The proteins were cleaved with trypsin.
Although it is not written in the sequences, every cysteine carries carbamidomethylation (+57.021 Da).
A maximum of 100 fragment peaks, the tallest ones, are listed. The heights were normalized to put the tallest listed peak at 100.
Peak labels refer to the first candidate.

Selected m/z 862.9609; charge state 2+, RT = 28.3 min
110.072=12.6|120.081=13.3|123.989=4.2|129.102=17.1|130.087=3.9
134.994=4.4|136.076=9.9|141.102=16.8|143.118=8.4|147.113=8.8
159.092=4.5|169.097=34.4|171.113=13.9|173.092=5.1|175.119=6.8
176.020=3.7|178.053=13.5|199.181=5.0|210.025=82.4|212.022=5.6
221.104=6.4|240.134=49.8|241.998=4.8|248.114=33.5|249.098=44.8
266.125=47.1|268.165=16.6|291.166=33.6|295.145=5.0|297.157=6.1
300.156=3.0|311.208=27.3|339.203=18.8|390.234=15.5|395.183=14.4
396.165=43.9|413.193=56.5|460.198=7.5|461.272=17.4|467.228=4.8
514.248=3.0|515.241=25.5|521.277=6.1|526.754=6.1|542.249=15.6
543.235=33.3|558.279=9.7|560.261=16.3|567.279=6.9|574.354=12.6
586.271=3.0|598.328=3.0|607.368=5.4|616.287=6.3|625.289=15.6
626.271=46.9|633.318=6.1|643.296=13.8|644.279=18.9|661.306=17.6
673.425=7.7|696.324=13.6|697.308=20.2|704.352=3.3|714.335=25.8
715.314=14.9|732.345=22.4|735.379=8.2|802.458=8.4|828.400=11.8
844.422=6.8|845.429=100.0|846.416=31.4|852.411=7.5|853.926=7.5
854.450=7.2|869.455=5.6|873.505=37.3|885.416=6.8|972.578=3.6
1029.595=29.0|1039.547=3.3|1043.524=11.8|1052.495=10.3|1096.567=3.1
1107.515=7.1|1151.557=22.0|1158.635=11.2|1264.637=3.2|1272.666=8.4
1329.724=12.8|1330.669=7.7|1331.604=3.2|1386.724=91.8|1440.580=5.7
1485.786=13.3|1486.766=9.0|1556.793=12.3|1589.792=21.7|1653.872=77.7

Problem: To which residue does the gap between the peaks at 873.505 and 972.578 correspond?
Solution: It works out to 99.073, which fits valine (V) (residue mass 99.068).

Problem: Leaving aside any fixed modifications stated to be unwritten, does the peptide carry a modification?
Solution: No, none to report.

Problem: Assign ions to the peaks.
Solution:
mz,ion
147.113,y1+
291.166,y3+
390.234,y4+
461.272,y5+
574.354,y6+
673.425,y7+
802.458,y8+
873.505,y9+
972.578,y10+
1029.595,y11+
1158.635,y12+
1272.666,y13+
1329.724,y14+
1386.724,y15+
1485.786,y16+
1653.872,y18+
169.097,b2+
240.134,b3+
339.203,b4+
567.279,b7+
696.324,b8+
852.411,b10+
1052.495,b12+
1151.557,b13+
1264.637,b14+
129.102,y1-H2O+
130.087,y1-NH3+
141.102,a2+
311.208,a4+
854.450,precursor-NH3++
268.165,internal PAV
300.156,internal VAE

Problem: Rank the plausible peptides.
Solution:
1) APAVGGNEGVAEVLAVGSK | 0.99

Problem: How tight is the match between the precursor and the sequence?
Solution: The calculated value is m/z 862.9625, and the resulting error is -1.9 ppm.

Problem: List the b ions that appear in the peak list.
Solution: b2, b3, b4, b7, b8, b10, b12, b13 and b14.

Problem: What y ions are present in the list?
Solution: y1, y3, y4, y5, y6, y7, y8, y9, y10, y11, y12, y13, y14, y15, y16 and y18.

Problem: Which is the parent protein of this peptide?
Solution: Enoyl-[acyl-carrier-protein] reductase, mitochondrial (ACA1_070350, L8HDW9), residues 95 to 113.